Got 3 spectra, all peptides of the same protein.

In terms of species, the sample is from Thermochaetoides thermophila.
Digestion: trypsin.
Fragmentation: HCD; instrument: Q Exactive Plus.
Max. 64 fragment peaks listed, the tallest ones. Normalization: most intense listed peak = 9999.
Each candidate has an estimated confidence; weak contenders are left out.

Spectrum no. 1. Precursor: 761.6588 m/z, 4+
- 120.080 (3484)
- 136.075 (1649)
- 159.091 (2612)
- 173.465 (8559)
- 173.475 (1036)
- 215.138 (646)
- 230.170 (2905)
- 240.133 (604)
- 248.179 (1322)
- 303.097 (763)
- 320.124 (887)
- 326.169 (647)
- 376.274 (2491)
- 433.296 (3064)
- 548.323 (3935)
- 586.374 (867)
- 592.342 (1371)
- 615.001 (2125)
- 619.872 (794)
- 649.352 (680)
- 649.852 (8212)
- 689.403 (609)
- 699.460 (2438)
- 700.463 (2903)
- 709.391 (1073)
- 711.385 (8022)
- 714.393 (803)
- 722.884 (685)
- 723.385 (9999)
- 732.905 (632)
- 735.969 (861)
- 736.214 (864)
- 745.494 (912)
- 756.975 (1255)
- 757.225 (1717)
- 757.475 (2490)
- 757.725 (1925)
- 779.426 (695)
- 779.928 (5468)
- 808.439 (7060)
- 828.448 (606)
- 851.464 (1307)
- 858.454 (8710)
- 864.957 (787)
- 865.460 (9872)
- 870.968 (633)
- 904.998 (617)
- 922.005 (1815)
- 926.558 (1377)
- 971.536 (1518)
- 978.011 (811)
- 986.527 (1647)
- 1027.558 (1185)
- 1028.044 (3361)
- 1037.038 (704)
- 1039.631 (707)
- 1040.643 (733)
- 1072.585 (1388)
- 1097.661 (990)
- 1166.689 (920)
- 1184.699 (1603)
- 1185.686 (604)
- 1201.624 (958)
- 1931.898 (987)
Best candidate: (+229.16)-K(+229.16)GTPPEDDFLGNLETLFYD(+57.02)K(+229.16)
Probability correct: 90%
Peaks accounted for:
- 376.274: y(1)
- 548.323: y(2)
- 711.385: y(3)
- 858.454: y(4)
- 971.536: y(5)
- 1072.585: y(6)
- 1201.624: y(7)
- 745.494: b(3)
- 592.342: b(7)^2
- 649.852: b(8)^2
- 723.385: b(9)^2
- 779.928: b(10)^2
- 808.439: b(11)^2
- 865.460: b(12)^2
- 922.005: b(13)^2
- 986.527: b(14)^2
- 1037.038: b(15)^2
- 649.352: y(8)-NH3^2
- 864.957: y(12)-NH3^2
- 978.011: b(14)-NH3^2
- 1028.044: b(15)-H2O^2
- 215.138: internal TL
- 120.080: imm(F)
- 136.075: imm(Y)
- 230.170: whole tag

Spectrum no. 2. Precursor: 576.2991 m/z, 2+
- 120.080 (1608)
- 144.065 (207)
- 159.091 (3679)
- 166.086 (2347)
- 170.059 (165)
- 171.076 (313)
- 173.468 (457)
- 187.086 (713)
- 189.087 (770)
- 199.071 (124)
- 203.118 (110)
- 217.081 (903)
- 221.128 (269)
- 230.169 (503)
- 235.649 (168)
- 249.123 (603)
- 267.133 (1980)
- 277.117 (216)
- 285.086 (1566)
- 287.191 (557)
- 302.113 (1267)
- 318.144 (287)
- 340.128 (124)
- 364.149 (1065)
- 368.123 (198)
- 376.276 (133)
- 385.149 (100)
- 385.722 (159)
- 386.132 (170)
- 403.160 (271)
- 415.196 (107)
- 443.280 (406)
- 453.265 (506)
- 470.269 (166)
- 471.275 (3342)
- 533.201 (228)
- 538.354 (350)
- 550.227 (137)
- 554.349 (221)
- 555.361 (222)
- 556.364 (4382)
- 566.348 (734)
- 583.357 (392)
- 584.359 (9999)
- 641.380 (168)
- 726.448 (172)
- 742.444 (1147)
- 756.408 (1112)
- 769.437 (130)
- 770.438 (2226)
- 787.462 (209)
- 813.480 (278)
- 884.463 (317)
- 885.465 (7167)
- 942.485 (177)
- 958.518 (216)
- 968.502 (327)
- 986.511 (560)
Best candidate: (+229.16)-GPSIWDTF
Probability correct: 99%
Peaks accounted for:
- 166.086: y(1)
- 267.133: y(2)
- 287.191: b(1)
- 471.275: b(3)
- 584.359: b(4)
- 770.438: b(5)
- 885.465: b(6)
- 986.511: b(7)
- 249.123: y(2)-H2O
- 364.149: y(3)-H2O
- 550.227: y(4)-H2O
- 453.265: b(3)-H2O
- 566.348: b(4)-H2O
- 968.502: b(7)-H2O
- 443.280: a(3)
- 556.364: a(4)
- 742.444: a(5)
- 958.518: a(7)
- 189.087: internal DT-CO
- 199.071: internal DT-H2O
- 217.081: internal DT
- 302.113: internal WD
- 385.149: internal WDT-H2O
- 403.160: internal WDT
- 415.196: internal IWD
- 120.080: imm(F)
- 159.091: imm(W)
- 230.169: whole tag

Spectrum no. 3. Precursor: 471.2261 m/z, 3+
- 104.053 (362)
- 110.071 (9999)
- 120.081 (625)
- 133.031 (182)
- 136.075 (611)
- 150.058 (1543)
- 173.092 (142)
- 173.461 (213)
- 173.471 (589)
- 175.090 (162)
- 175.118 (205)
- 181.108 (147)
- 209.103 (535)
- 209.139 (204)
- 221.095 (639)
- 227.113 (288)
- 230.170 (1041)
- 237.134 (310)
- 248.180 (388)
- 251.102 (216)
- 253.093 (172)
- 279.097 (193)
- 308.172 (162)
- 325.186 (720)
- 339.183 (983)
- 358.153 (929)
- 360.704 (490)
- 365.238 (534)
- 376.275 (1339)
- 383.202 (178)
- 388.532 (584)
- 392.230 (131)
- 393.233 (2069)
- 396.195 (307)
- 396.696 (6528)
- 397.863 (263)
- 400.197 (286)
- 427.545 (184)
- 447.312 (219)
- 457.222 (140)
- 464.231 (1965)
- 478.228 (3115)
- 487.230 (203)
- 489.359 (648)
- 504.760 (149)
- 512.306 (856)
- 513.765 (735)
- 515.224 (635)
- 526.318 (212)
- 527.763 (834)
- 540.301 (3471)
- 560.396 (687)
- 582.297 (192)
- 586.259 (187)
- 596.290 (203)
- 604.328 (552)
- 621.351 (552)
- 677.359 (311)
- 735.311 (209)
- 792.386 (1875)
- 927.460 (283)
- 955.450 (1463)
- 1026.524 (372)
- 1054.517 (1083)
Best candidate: (+229.16)-YFHDYVHAM
Probability correct: 99%
Peaks accounted for:
- 150.058: y(1)
- 221.095: y(2)
- 358.153: y(3)
- 457.222: y(4)
- 735.311: y(6)
- 393.233: b(1)
- 540.301: b(2)
- 677.359: b(3)
- 339.183: b(3)^2
- 792.386: b(4)
- 396.696: b(4)^2
- 955.450: b(5)
- 478.228: b(5)^2
- 1054.517: b(6)
- 527.763: b(6)^2
- 596.290: b(7)^2
- 365.238: a(1)
- 512.306: a(2)
- 927.460: a(5)
- 1026.524: a(6)
- 181.108: internal HA-CO
- 209.103: internal HA
- 209.139: internal VH-CO
- 237.134: internal VH
- 251.102: internal DY-CO
- 253.093: internal HD
- 279.097: internal DY
- 308.172: internal VHA
- 400.197: internal YVH
- 515.224: internal HDYV
- 104.053: imm(M)
- 110.071: imm(H)
- 120.081: imm(F)
- 136.075: imm(Y)
- 230.170: whole tag

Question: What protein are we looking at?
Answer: beta-glucosidase (CTHT_0070390, G0SHK8, Chaetomium thermophilum).

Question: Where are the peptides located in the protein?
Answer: GPSIWDTF (28-35), KGTPPEDDFLGNLETLFYDK (317-336), YFHDYVHAM (402-410).

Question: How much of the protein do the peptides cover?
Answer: Coverage = 37/500 residues = 7%.